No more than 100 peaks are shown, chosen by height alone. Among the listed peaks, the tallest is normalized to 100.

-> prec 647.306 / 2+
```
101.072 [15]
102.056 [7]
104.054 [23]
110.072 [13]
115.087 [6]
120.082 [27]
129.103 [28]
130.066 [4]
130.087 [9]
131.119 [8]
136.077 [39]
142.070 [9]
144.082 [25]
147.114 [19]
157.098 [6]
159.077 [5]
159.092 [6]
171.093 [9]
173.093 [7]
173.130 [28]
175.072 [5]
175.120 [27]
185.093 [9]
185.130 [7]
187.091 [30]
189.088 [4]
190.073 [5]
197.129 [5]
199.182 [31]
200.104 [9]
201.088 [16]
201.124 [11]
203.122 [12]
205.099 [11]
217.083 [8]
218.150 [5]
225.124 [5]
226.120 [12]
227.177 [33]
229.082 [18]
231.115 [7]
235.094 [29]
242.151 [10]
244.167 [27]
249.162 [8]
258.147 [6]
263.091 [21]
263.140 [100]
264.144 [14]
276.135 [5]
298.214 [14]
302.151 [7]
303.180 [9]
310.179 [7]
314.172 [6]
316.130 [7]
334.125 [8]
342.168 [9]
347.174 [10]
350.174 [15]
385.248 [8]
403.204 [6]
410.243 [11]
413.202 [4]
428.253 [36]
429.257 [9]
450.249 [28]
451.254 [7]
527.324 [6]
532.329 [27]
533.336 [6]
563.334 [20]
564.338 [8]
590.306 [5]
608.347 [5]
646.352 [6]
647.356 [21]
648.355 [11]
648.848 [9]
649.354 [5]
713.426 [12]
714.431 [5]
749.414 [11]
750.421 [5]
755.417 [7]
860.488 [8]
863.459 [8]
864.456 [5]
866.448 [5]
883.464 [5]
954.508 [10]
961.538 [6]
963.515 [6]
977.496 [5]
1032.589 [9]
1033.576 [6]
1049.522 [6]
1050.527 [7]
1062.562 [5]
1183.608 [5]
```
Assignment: DSNNNWIFQR
ID confidence: 90%
Other contenders: -
PTMs: none
Share of listed intensity explained: 15%
Bond coverage: 7 of 9
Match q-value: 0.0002
Protein match: Dolichyl-phosphate-mannose--protein mannosyltransferase 2 (PMT2, Q5ADM9)
Residues: 387-396
Taxon: Candida albicans
Neutral mass: 1292.597 Da
Marked peaks: 450.249 -> y3, 120.082 -> immonium F, 175.120 -> y1, 563.334 -> y4, 101.072 -> immonium Q, 749.414 -> y5, 303.180 -> y2, 863.459 -> y6, 564.338 -> y4 13C, 451.254 -> y3 13C, 159.092 -> immonium W, 750.421 -> y5 13C, 175.072 -> a2, 977.496 -> y7, 864.456 -> y6 13C

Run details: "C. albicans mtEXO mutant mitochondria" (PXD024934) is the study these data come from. Organism of origin: Candida albicans. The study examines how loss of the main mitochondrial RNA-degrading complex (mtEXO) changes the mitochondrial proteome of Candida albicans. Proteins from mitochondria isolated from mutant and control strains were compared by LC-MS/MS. Sample details: material: isolated mitochondria; extract: FASP trypsin digest. The protease used was trypsin. Data were collected with HCD fragmentation on LTQ Orbitrap Elite.